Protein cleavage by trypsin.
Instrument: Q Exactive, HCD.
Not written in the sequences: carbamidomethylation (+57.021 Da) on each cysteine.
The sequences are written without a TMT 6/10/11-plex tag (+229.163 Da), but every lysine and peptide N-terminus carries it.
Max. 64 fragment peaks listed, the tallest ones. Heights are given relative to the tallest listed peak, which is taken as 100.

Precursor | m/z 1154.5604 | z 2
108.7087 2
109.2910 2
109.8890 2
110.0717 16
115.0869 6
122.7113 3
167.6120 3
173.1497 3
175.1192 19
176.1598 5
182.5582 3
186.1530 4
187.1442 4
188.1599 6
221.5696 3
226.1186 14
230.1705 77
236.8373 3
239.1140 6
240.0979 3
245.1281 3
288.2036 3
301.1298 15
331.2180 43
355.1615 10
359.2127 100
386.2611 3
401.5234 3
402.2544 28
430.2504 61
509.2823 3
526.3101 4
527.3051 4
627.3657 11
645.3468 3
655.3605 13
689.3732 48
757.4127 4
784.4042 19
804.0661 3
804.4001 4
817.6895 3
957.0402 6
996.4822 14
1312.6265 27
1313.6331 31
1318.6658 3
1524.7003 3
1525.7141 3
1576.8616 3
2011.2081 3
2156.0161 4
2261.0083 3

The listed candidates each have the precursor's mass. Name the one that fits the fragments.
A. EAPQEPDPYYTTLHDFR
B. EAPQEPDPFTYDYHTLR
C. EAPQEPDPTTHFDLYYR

B (EAPQEPDPFTYDYHTLR). Matched b and y fragment ions: 9 for A, 13 for B and 9 for C.

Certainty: 0.99
Fragment matches: {"y1": 175.1192, "y2": 288.2036, "y4": 526.3101, "y5": 689.3732, "y6": 804.4001, "y10": 1312.6265, "y12": 1524.7003, "b1": 359.2127, "b2": 430.2504, "b3": 527.3051, "b4": 655.3605, "b5": 784.4042, "b7": 996.4822, "a1": 331.2180, "a2": 402.2544, "a4": 627.3657, "int(PQ)": 226.1186, "int(HT)": 239.1140, "int(PF)": 245.1281, "int(YH)": 301.1298, "int(PQE)": 355.1615, "imm(H)": 110.0717, "whole tag": 230.1705, "y10 M+1": 1313.6331, "y12 M+1": 1525.7141}